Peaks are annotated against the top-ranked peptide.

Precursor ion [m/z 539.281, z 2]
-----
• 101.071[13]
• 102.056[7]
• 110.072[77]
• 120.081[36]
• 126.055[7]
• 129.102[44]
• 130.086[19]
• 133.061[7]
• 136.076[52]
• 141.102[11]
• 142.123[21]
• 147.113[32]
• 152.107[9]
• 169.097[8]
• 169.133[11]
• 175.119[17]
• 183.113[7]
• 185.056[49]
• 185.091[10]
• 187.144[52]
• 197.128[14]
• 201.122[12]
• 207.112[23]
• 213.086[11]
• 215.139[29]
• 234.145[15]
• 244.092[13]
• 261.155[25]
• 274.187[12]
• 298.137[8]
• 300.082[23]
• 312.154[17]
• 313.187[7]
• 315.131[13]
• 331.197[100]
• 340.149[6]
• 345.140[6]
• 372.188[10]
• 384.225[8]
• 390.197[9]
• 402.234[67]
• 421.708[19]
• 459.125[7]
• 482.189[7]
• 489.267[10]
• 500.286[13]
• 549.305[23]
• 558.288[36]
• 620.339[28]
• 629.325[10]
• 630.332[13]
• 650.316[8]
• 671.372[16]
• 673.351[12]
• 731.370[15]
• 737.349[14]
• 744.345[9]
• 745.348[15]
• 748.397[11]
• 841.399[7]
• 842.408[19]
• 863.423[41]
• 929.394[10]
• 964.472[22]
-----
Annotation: y1 = 147.113, y2 = 234.145, y3 = 331.197, y4 = 402.234, y5 = 549.305, y6 = 620.339, y7 = 748.397, y8 = 863.423, y9 = 964.472, b2 = 215.139, y1-H2O = 129.102, y1-NH3 = 130.086, y3-H2O = 313.187, y4-H2O = 384.225, y7-NH3 = 731.370, b2-H2O = 197.128, b3-H2O = 312.154, a2 = 187.144, internal-AP-CO = 141.102, internal-AP = 169.097, internal-PS = 185.091, internal-DQ = 244.092, internal-DQA = 315.131, internal-TDQ = 345.140, Imm-Q = 101.071, Imm-F = 120.081
Sequence: LTDQAFAPSK (very high)
Modifications: none
Molecular formula: C48H76N12O16
Bonds covered: 9 of 9
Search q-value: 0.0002
Protein: Deoxyuridine 5'-triphosphate nucleotidohydrolase (AaeL_AAEL012629, A0A1S4FX18)
Residues: 14-23
Precursor neutral mass: 1076.547 Da
Stretches of unproven order: none

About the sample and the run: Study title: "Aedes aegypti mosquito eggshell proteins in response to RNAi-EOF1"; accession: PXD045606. Sample: Aedes aegypti aegypti. Conditions of this sample: material: eggshell from mature ovarian follicles; extract: 6 M guanidine hydrochloride extraction, gel band; time: 4 days after blood meal. Digestion enzyme: trypsin. Instrument of acquisition: Q Exactive Plus.